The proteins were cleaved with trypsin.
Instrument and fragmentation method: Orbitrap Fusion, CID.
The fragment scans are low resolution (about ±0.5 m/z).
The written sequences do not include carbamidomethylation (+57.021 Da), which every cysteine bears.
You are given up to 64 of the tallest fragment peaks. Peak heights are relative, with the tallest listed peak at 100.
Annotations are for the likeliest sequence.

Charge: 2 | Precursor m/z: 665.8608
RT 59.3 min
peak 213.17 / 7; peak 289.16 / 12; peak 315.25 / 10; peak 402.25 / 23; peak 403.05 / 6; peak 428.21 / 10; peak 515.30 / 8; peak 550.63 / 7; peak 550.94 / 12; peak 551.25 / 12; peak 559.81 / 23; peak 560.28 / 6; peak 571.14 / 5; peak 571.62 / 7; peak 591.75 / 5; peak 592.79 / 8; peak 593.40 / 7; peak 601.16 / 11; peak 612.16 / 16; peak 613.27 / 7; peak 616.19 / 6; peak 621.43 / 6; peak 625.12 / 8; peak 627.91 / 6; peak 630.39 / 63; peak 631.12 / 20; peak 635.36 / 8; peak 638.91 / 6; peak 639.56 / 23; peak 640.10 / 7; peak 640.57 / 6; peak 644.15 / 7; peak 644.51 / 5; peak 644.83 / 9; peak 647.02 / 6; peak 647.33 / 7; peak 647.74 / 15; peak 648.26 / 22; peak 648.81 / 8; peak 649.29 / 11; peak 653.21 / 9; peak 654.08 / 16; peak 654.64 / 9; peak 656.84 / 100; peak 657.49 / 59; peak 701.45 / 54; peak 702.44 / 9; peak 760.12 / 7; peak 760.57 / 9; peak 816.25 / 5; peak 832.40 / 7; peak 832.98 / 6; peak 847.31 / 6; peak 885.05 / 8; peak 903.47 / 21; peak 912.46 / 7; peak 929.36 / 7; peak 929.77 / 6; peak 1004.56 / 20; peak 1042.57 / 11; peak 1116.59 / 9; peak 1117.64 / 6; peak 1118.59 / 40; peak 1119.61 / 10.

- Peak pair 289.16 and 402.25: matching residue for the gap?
  The separation is 113.09, consistent with leucine or isoleucine (L/I) at residue mass 113.08.

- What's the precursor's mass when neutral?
  Mass (neutral) 1329.707 Da, computed as (m/z − 1.00728) × 2.

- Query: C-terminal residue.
  Arginine, i.e. R.

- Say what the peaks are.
  y2 +NR (289.16), y3 +I (402.25), y5 +DL (630.39), b6 (701.45), b8 +DL (929.36), b9 +I (1042.57), b8-NH3 (912.46), prec-H2O^2 (656.84), y3+i (403.05), b6+i (702.44)

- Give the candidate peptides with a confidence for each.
  SKEAVWDLINR
Confidence: probable